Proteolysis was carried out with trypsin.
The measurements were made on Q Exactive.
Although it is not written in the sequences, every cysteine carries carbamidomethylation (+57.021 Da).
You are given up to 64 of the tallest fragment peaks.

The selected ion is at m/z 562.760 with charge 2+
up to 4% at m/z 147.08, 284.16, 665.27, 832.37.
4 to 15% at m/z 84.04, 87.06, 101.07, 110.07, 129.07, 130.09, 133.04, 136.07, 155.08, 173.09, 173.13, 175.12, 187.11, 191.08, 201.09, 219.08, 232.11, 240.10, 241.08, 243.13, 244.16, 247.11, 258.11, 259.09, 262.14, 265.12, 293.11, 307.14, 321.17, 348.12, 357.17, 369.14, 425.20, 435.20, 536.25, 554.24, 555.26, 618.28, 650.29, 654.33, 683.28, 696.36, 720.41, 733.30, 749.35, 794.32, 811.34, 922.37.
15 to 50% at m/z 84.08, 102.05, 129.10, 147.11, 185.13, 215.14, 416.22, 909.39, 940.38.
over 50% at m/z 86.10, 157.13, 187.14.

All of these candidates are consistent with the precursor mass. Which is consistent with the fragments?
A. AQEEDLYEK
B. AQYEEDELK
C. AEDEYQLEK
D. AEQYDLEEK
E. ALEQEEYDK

E
Per candidate, the matched b and y ions number 1 for A, 1 for B, 2 for C, 2 for D and 8 for E.

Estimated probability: 0.99
Peak identities:
86.10,Imm-L/I
157.13,a2
185.13,b2
129.10,y1-18
940.38,y7
215.14,int LE-28
147.11,y1
84.08,Imm-K-17
102.05,Imm-E
425.20,y3
265.12,int EY-28
84.04,Imm-E-18
101.07,Imm-Q
262.14,y2
130.09,y1-17
136.07,Imm-Y
240.10,int EQ-18
811.34,y6
683.28,y5
243.13,int LE
554.24,y4
794.32,y6-17
922.37,y7-18
258.11,int EQ
241.08,int EE-18
293.11,int EY
259.09,int EE
665.27,y5-18